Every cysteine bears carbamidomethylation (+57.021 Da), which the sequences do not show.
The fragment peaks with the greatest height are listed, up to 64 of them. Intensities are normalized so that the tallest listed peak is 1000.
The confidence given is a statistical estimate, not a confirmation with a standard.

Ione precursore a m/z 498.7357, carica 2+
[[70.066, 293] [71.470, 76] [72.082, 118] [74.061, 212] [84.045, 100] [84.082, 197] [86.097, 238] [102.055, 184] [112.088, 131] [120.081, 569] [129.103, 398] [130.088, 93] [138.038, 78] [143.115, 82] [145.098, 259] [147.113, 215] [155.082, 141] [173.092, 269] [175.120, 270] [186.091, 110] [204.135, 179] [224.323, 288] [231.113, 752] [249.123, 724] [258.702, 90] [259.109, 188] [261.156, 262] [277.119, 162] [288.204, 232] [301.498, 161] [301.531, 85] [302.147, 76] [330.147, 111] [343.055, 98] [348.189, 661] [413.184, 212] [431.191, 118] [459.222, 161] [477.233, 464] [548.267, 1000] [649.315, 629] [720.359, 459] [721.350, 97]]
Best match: EFATAESGGK, probability 99%
Chemical formula: C42H65N11O17; Calculated mass: 995.4560 Da; Measured neutral mass: 995.457 Da; Residues whose order the peaks leave open: E1-F2
Fragment matches:
74.06 → imm T
84.05 → imm E-H2O
84.08 → imm K-NH3
102.06 → a1
120.08 → imm F
129.10 → y1-H2O
130.09 → y1-NH3
145.10 → internal AT-CO
147.11 → y1
155.08 → internal AT-H2O
173.09 → internal AT
204.14 → y2
249.12 → a2
259.11 → b2-H2O
261.16 → y3
277.12 → b2
330.15 → b3-H2O
348.19 → y4
431.19 → b4-H2O
459.22 → y5-H2O
477.23 → y5
548.27 → y6
649.32 → y7
720.36 → y8

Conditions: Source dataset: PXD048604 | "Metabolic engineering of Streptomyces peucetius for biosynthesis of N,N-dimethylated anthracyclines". The biological source of the sample is Streptomyces peucetius subsp. caesius. The peptides result from digestion with trypsin. Fragmentation by HCD; spectra measured on Q Exactive HF.